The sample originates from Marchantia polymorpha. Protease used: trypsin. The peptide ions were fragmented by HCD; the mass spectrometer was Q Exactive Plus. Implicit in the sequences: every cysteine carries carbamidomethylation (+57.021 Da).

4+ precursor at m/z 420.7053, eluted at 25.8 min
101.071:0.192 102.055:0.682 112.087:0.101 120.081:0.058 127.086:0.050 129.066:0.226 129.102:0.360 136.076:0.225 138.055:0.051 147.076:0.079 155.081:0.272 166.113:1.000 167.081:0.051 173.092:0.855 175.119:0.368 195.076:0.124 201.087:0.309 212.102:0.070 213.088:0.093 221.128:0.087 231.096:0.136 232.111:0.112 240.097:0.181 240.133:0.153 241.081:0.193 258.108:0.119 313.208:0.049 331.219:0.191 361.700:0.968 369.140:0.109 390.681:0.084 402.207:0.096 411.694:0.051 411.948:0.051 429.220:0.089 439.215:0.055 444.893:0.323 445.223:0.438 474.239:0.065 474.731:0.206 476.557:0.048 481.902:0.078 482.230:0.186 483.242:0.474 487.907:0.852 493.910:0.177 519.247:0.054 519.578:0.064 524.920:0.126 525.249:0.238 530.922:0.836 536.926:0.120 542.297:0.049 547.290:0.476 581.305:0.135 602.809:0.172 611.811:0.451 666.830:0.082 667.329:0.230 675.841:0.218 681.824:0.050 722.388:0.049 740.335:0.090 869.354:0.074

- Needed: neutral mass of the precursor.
  With 1.00728 as the proton mass, (m/z − 1.00728) × 4 = 1678.792 Da.

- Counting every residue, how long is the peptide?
  It contains 13 residues.

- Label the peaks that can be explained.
  175.119 -> y1+ | 331.219 -> y2+ | 166.113 -> y2++ | 722.388 -> y5+ | 361.700 -> y5++ | 483.242 -> y7++ | 547.290 -> y8++ | 611.811 -> y9++ | 675.841 -> y10++ | 493.910 -> y11+++ | 536.926 -> y12+++ | 201.087 -> b2+ | 313.208 -> y2-H2O+ | 429.220 -> y3-NH3+ | 474.239 -> y7-H2O++ | 474.731 -> y7-NH3++ | 602.809 -> y9-H2O++ | 666.830 -> y10-H2O++ | 667.329 -> y10-NH3++ | 173.092 -> a2+ | 240.097 -> int. EQ-H2O | 258.108 -> int. EQ | 101.071 -> immonium Q | 102.055 -> immonium E | 112.087 -> immonium R-NH3 | 136.076 -> immonium Y

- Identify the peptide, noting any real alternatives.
  AEEQEKQDYLDRR
Certainty: 0.99

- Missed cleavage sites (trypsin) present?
  The missed-cleavage count is 2, with no cut after K6 and R12.

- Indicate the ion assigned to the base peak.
  m/z 166.113 is due to y2++, that is, the last 2 residues (RR), charge 2+.

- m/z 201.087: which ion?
  The peak at m/z 201.087 comes from b2+, that is, the first 2 residues (AE), charge 1+.